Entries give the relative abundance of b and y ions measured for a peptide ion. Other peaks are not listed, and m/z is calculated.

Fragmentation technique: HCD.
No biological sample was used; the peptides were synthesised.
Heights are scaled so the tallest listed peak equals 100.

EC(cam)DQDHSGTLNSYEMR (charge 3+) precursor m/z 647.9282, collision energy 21
175.119	4	y1
290.081	9	b2
306.159	10	y2
343.152	9	y5++
400.174	22	y6++
435.202	27	y3
456.716	17	y7++
515.680	5	b9++
572.222	4	b10++
598.265	42	y4
629.244	11	b11++
672.760	11	b12++
685.297	66	y5
705.309	18	y12++
769.339	5	y13++
799.340	100	y6
826.852	65	y14++
906.867	9	y15++
912.424	12	y7
1030.353	7	b9
1143.437	7	b10

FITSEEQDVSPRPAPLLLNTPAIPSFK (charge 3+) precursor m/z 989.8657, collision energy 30
147.113	5	y1
261.160	39	b2
294.181	9	y2
362.207	14	b3
380.224	3	y7++
381.213	4	y3
449.239	2	b4
478.266	100	y4
578.282	3	b5
591.350	6	y5
662.387	1	y6
705.921	1	y13++
707.325	3	b6
759.440	24	y7
835.383	2	b7
860.488	6	y8
916.543	8	y17++
950.410	2	b8
960.059	12	y18++
974.531	9	y9
1009.594	6	y19++
1049.479	2	b9
1067.107	6	y20++
1087.615	5	y10
1195.658	7	y22++
1260.179	2	y23++
1303.695	5	y24++
1410.836	1	y13

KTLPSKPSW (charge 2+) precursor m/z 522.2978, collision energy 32
205.097	11	y1
230.150	10	b2
292.129	8	y2
343.234	13	b3
351.184	7	y6++
389.182	41	y3
407.727	2	y7++
420.253	2	b8++
440.287	1	b4
517.277	9	y4
527.319	3	b5
604.309	6	y5
655.414	9	b6
701.362	100	y6
752.466	1	b7
814.446	41	y7
839.499	3	b8
915.493	26	y8

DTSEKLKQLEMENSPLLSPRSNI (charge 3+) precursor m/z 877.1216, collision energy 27
132.102	2	y1
217.082	11	b2
433.157	4	b4
498.795	50	y9++
542.311	8	y10++
586.331	37	y5
586.812	7	b10++
599.333	9	y11++
652.332	8	b11++
673.363	60	y6
716.853	13	b12++
773.875	22	b13++
786.447	33	y7
817.391	49	b14++
865.917	5	b15++
899.531	15	y8
914.467	5	y16++
922.459	9	b16++
930.489	5	b8
978.515	6	y17++
979.001	20	b17++
996.584	100	y9
1022.517	11	b18++
1035.057	4	y18++
1043.573	4	b9
1083.616	22	y10
1099.104	5	y19++
1172.616	6	b10
1197.659	22	y11
1326.701	6	y12

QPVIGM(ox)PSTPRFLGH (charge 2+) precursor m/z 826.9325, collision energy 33
156.077	32	y1
213.098	9	y2
226.119	4	b2
325.187	16	b3
326.182	3	y3
506.272	12	y9++
579.790	3	y10++
608.301	6	y11++
664.843	3	y12++
726.405	25	y6
749.398	16	b14++
826.413	13	b8
914.484	7	y8
1011.537	100	y9
1158.572	3	y10
1215.594	19	y11
1328.678	3	y12
1427.746	6	y13

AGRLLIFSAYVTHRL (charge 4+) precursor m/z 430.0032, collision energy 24
129.066	2	b2
132.102	33	y1
256.171	6	b5++
285.167	6	b3
288.203	4	y2
313.193	5	y5++
365.198	15	y9+++
394.724	17	y6++
398.251	9	b4
425.262	10	y3
429.763	100	b8++
473.759	62	y8++
511.335	74	b5
526.310	34	y4
530.316	5	y13+++
547.293	77	y9++
603.835	9	y10++
624.419	40	b6
625.378	21	y5
788.441	14	y6
859.478	6	y7

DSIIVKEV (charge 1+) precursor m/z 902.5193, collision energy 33
118.086	1	y1
203.066	8	b2
247.129	2	y2
316.150	100	b3
375.224	33	y3
429.234	58	b4
474.292	12	y4
528.303	7	b5
785.440	16	b7

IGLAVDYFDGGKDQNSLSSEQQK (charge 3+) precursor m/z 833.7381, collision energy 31
147.113	15	y1
171.113	53	b2
275.171	22	y2
284.197	79	b3
355.234	44	b4
403.230	20	y3
454.302	7	b5
532.273	15	y4
569.329	9	b6
619.305	39	y5
696.342	7	y12++
706.337	73	y6
724.852	7	y13++
753.363	61	y14++
810.877	45	y15++
819.421	22	y7
884.411	70	y16++
906.453	30	y8
965.943	69	y17++
1020.496	20	y9
1023.456	100	y18++
1072.990	64	y19++
1108.509	53	y20++
1108.531	53	b11
1148.554	14	y10
1165.051	10	y21++
1193.562	36	y22++
1263.581	24	y11
1391.676	6	y12
1448.698	7	y13
1505.719	18	y14
1620.746	8	y15

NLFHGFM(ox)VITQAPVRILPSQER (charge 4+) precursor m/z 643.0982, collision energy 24
175.119	2	y1
228.134	4	b2
308.656	3	y5++
358.679	1	b6++
375.203	1	b3
398.903	1	y10+++
432.197	16	b7++
481.731	15	b8++
498.951	5	y13+++
519.252	1	y4
536.646	2	y14+++
538.273	5	b9++
569.283	1	b5
576.640	1	b15+++
588.797	9	b10++
597.851	22	y10++
616.305	12	y5
618.680	1	y16+++
633.370	21	y11++
652.826	1	b11++
688.345	3	b12++
697.399	27	y12++
716.352	2	b6
732.397	1	y19+++
747.923	100	y13++
781.419	13	y20+++
804.465	19	y14++
819.114	1	y21+++
853.999	7	y15++
863.387	9	b7
920.998	2	b16++
962.455	17	b8
1029.562	1	y18++
1075.539	3	b9